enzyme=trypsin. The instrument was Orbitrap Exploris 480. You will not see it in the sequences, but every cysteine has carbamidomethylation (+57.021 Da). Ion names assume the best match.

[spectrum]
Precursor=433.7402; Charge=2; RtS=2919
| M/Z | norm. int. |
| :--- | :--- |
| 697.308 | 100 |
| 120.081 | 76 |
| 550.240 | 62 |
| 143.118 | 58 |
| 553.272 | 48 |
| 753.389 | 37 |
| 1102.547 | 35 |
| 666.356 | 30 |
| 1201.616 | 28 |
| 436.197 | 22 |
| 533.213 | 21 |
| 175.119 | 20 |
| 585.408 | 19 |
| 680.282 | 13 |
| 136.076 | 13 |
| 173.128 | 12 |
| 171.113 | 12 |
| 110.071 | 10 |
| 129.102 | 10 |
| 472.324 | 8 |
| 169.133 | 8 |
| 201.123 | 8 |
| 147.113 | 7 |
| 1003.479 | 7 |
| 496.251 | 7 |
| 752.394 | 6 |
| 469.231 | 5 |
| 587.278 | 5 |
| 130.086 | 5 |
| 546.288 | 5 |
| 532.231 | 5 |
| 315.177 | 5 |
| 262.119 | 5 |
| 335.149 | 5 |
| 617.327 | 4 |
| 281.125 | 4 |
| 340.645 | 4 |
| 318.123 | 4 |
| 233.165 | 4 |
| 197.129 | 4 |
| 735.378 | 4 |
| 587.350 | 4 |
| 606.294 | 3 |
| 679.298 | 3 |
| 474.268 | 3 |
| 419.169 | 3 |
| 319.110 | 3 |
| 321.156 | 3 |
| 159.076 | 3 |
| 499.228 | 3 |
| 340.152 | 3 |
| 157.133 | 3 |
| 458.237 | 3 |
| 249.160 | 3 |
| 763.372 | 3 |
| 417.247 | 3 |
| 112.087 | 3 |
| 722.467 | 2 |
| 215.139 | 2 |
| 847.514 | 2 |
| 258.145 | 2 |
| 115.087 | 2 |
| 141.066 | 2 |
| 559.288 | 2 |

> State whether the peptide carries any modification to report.
No, there is none to report.

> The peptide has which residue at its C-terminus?
Arginine, i.e. R.

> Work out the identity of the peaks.
175.119 y1; 496.251 y4; 553.272 y5; 666.356 y6; 753.389 y7; 201.123 b2; 321.156 y2-NH3; 735.378 y7-H2O; 173.128 a2; 258.145 internal SIG; 112.087 R-NH3 immonium; 136.076 Y immonium

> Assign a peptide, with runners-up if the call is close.
#1 LSIGSAYR, probability 99%

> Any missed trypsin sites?
Count: 0.

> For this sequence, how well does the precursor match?
The calculated m/z is 433.7402, so the error is +0.1 ppm.

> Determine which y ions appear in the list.
y1, y4, y5, y6 and y7.